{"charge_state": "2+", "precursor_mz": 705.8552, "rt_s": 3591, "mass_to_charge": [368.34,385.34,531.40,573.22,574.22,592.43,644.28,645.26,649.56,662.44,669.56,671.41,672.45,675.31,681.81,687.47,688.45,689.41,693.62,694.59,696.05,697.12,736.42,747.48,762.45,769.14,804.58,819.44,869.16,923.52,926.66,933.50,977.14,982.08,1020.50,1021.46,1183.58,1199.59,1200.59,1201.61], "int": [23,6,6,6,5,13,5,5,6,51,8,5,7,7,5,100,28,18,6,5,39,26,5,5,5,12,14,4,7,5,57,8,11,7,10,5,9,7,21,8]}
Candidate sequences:
- INYSGNSC[Propionamide]QLLK (0.40)
- anything else (0.60)
Neutral mass: 1409.696 Da
Fragment ions:
y10^2	592.43
y5	675.31
b7	736.42
y6	762.45
y8	933.50
y9	1020.50
y10	1183.58

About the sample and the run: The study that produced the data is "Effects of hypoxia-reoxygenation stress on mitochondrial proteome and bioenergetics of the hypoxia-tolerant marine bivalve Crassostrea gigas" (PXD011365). The sample was prepared from Magallana gigas. Sample details: material: gill mitochondria; extract: phosphoprotein-enriched mitochondrial proteins. Proteins were proteolysed with trypsin. Frag. method: CID. The fragment scans are low resolution (about ±0.5 m/z).